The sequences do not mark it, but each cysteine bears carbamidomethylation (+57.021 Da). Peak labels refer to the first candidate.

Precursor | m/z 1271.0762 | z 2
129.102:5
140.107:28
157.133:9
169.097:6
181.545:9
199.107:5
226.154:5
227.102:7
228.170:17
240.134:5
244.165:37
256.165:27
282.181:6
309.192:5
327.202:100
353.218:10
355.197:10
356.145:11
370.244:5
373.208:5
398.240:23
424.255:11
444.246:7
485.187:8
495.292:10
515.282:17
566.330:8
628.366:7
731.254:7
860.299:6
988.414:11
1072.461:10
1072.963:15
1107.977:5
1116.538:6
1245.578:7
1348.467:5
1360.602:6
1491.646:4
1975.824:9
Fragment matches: y2 at 244.165, y3 at 373.208, y4 at 444.246, y5 at 515.282, y6 at 628.366, y10 at 1116.538, y11 at 1245.578, y12 at 1360.602, y13 at 1491.646, y17 at 1975.824, y17 2+ at 988.414, y19 2+ at 1072.461, y20 2+ at 1107.977, b2 at 256.165, b3 at 327.202, b4 at 398.240, b5 at 495.292, b6 at 566.330, y1-H2O at 129.102, y2-H2O at 226.154, y3-H2O at 355.197, b3-H2O at 309.192, a1 at 157.133, a2 at 228.170, a4 at 370.244, int. AP at 169.097, int. PE-CO at 199.107, int. PE at 227.102, int. AAP at 240.134, int. PEE at 356.145, int. PEEE at 485.187, int. PEEEMD at 731.254, y19 2+ 13C at 1072.963
Assignment: K[+56.0262]AAAPAPEEEMDECEQALAAEPK 0.90
PTMs: propionylation on K1
Molecular formula: C106H169N27O41S2
Calculated monoisotopic mass: 2540.1411 Da
Mass error: -1.3 ppm
Intensity explained: 85%
Backbone bonds with an ion: 14 of 22
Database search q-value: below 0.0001
Species: Homo sapiens
Measured neutral mass: 2540.138 Da
Residues whose order the peaks leave open: K1-A2, P7-E10, C14-A17, P22-K23

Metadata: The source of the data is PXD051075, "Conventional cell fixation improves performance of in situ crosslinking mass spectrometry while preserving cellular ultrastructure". The study's record names Escherichia coli and Homo sapiens. Proteins were digested with trypsin. Which instrument and fragmentation? Orbitrap Eclipse and HCD.